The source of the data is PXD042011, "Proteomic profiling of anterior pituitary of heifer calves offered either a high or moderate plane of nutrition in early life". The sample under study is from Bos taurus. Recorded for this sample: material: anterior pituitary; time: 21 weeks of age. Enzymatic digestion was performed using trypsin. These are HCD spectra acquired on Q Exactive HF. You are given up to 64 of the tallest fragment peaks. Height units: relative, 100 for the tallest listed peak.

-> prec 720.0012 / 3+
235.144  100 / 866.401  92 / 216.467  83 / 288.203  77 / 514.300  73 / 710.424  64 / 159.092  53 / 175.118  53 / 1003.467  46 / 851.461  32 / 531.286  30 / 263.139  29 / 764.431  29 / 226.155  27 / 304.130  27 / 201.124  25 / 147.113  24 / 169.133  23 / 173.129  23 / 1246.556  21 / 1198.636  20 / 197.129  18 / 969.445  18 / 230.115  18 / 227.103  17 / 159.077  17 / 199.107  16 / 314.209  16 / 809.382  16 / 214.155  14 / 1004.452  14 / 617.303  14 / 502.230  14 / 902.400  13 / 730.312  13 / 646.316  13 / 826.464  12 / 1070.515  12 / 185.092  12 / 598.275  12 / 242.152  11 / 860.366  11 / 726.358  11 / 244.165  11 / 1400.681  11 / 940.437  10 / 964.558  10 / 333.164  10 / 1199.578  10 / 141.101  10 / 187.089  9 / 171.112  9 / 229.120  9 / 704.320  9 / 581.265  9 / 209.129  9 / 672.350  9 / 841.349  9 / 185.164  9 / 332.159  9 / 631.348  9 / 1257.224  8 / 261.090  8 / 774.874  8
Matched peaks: [(175.118, "y_1 +R"), (288.203, "y_2 +L"), (209.129, "y_3++ +E"), (531.286, "y_4 +N"), (646.316, "y_5 +D"), (809.382, "y_6 +Y"), (866.401, "y_7 +G"), (1003.467, "y_8 +H"), (502.230, "y_8++"), (1246.556, "y_10 +GW"), (902.400, "y_14++"), (226.155, "b_2 +KP"), (726.358, "b_6"), (969.445, "b_8 +WG"), (581.265, "b_5-NH3"), (159.092, "imm W")]
Peptide matches:
- KPEGWQWGWHGYDNELR - high, 99%
Modifications: none
Formula: C100H132N28O27
Theoretical neutral mass: 2156.9817 Da
Explained intensity: 34%
Observed mass: 2156.982 Da
Residues the ladder does not order: K1-P2, G4-Q6